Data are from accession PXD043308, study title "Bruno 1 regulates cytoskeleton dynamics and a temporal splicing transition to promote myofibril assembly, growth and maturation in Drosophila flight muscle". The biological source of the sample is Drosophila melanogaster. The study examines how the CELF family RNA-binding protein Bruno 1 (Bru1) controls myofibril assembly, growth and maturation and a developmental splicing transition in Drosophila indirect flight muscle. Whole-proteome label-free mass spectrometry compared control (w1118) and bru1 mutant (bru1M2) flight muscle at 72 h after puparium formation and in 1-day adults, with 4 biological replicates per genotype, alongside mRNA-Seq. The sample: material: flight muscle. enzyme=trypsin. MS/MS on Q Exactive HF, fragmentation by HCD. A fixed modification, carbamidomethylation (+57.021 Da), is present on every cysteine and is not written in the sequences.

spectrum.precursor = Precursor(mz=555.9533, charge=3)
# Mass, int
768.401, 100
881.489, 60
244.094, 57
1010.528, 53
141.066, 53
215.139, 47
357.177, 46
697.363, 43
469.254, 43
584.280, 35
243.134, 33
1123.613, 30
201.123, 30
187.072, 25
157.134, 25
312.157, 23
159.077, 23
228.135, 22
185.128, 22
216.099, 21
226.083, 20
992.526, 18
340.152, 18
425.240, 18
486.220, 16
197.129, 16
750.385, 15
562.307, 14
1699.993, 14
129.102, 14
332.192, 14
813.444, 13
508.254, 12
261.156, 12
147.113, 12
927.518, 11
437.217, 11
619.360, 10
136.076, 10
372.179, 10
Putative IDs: {"ADINELEIALDHANK": "secure"}
Modified residues: none; Molecular formula: C71H116N20O26; Mass error: +0.7 ppm; Bond coverage: 11 of 14; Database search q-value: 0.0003; Measured neutral mass: 1664.838 Da
Annotation: 129.102 is y1-H2O, 147.113 is y1, 157.134 is int(IA-CO), 159.077 is a2, 185.128 is int(IA), 187.072 is b2, 215.139 is int(EL-CO), 216.099 is int(NE-CO), 226.083 is int(NE-H2O), 228.135 is int(IN), 243.134 is int(EL), 244.094 is int(NE), 261.156 is y2, 332.192 is y3, 357.177 is int(INE), 372.179 is int(ELE), 437.217 is int(ALDH), 469.254 is y4, 486.220 is int(NELE), 562.307 is y10++, 584.280 is y5, 697.363 is y6, 750.385 is y7-H2O, 768.401 is y7, 881.489 is y8, 992.526 is y9-H2O, 1010.528 is y9, 1123.613 is y10